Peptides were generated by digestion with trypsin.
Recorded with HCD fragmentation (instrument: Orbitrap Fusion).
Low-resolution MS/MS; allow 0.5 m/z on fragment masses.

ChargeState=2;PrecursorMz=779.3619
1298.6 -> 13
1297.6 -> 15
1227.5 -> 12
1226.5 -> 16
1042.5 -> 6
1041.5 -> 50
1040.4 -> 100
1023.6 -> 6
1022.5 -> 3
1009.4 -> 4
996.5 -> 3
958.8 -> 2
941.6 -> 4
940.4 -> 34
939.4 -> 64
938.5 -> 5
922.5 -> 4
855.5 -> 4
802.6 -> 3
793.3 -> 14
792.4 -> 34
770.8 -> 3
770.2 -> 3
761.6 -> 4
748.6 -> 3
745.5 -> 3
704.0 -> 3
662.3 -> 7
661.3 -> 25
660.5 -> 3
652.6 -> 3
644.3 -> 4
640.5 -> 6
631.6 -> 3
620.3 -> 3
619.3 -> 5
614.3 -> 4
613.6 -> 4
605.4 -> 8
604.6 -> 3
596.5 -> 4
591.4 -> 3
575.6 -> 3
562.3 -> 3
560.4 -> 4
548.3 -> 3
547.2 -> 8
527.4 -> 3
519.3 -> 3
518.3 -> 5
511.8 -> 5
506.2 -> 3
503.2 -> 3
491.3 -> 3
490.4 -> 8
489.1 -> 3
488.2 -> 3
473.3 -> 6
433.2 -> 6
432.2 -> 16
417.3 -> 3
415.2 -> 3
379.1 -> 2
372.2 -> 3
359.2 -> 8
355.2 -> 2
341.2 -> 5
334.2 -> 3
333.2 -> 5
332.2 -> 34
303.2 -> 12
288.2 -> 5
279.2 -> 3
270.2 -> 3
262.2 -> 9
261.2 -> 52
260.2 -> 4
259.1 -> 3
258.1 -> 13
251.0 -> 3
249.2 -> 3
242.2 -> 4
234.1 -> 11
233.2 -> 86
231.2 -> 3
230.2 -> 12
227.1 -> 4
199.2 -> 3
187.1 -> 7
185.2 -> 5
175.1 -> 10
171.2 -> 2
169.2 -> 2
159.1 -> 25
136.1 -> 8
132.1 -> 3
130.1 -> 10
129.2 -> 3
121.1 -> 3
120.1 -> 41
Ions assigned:
1040.4,y8
233.2,a2
939.4,y7
261.2,b2
1041.5,y8 isotope
940.4,y7 isotope
332.2,b3
792.4,y6
661.3,y5
159.1,immonium W
432.2,y3
1226.5,y9
1297.6,y10
793.3,y6 isotope
1298.6,y10 isotope
303.2,y2
1227.5,y9 isotope
175.1,y1
547.2,y4
490.4,a4
662.3,y5 isotope
433.2,y3 isotope
518.3,b4
619.3,b5
922.5,y7-17
644.3,y5-17
1022.5,y8-18
415.2,y3-17
548.3,y4 isotope
Proposed sequence: FIAWTFMNDEQR
Reliability: very strong
Mass error: +0.7 ppm
Bond coverage: 10 of 11
Neutral mass: 1556.709 Da
Order taken from the database: F1-I2